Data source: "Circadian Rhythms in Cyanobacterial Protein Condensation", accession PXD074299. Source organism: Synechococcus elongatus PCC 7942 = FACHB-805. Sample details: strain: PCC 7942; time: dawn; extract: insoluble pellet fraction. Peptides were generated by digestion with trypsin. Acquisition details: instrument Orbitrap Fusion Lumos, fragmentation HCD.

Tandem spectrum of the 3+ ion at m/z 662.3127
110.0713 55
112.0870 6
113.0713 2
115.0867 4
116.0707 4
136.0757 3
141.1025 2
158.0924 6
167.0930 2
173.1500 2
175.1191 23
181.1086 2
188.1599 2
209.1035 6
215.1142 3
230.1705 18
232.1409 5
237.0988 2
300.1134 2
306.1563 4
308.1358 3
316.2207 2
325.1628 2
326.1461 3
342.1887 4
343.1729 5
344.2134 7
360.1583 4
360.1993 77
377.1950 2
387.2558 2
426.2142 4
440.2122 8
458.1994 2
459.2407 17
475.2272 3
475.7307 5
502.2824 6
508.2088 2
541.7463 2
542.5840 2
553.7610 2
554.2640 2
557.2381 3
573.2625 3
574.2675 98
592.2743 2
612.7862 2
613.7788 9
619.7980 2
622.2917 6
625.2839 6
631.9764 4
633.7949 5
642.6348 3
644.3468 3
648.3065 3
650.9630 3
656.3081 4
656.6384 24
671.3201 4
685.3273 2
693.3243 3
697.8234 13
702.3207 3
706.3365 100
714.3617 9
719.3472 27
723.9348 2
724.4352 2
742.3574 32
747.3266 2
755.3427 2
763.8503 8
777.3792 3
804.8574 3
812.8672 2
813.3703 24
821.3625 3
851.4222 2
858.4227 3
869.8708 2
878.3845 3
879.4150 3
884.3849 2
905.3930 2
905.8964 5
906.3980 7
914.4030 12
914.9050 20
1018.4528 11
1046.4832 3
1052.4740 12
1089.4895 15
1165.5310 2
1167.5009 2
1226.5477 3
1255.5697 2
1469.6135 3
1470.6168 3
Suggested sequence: (+229.16)-NDDPAHAC(+57.02)RPFDQGR
Assignment confidence: high, 99%
PTMs: a TMT 6/10/11-plex tag on the N-terminus and carbamidomethylation on C8; Formula: C79[13C]4H126N27[15N]O27S; Calculated monoisotopic mass: 1983.9172 Da; Intensity explained: 80%; Bond coverage: 13 of 14; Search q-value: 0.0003; Protein match: 3-oxoacyl-[acyl-carrier-protein] synthase 2 (Synpcc7942_0537, Q31QV0); Position in protein: 216-230; Taxon: Synechococcus elongatus; Order not shown by the fragments: C8-R9
Annotated peaks: y1 (175.1191), y2 (232.1409), y3 (360.1993), y4 (475.2272), y5 (622.2917), y6 (719.3472), y9++ (553.7610), y12++ (706.3365), y13++ (763.8503), y14++ (821.3625), b1 (344.2134), b2 (459.2407), b3 (574.2675), b4 (671.3201), b5 (742.3574), b6 (879.4150), b6++ (440.2122), b7++ (475.7307), b9++ (633.7949), b12++ (813.3703), y1-NH3 (158.0924), y2-NH3 (215.1142), y3-H2O (342.1887), y3-NH3 (343.1729), y4-NH3 (458.1994), y6-NH3 (702.3207), y7-NH3 (858.4227), y8-NH3 (1018.4528), y9-NH3 (1089.4895), y10-NH3 (1226.5477), y10-NH3++ (613.7788), y12-NH3++ (697.8234), y13-NH3++ (755.3427), b3-NH3 (557.2381), b9-NH3++ (625.2839), b12-NH3++ (804.8574), a1 (316.2207), a5 (714.3617), a6 (851.4222), precursor-H2O+++ (656.3081), precursor-NH3+++ (656.6384), int AH-CO (181.1086), int AH (209.1035), int PAH (306.1563), int PFD (360.1583), int PAHA (377.1950), int PAHAC(+57.02)R (693.3243), imm. H (110.0713), imm. R-NH3 (112.0870), tag ion (230.1705), y9++ 13C (554.2640)